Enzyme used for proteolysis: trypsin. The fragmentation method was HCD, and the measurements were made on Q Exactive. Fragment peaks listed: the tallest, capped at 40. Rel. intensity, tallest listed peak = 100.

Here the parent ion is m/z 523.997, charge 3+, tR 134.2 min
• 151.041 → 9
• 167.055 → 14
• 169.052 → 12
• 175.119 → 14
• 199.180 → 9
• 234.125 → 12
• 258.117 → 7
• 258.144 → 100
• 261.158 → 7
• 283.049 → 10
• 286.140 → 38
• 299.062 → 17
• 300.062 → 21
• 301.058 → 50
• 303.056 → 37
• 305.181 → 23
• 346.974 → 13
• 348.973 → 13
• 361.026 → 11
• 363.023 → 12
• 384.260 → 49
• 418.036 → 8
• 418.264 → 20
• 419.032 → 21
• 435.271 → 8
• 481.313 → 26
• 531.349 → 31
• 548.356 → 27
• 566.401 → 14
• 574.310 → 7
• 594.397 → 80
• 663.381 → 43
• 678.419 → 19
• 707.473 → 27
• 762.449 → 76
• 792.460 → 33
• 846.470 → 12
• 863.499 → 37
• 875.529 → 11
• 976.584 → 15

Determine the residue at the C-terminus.
Residue: lysine (K).

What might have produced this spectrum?
KAALPILANFLLSAK, confident

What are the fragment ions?
y3 (305.181); b4 (384.260); y4 (418.264); b5 (481.313); y5 (531.349); a6 (566.401); b6 (594.397); y6 (678.419); b7 (707.473); y7 (792.460); y8-NH3 (846.470); y8 (863.499); b9-NH3 (875.529); y9 (976.584)

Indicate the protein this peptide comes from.
Beta sliding clamp (dnaN, O67725), residues 24 to 38.

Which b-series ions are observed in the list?
b4, b5, b6 and b7.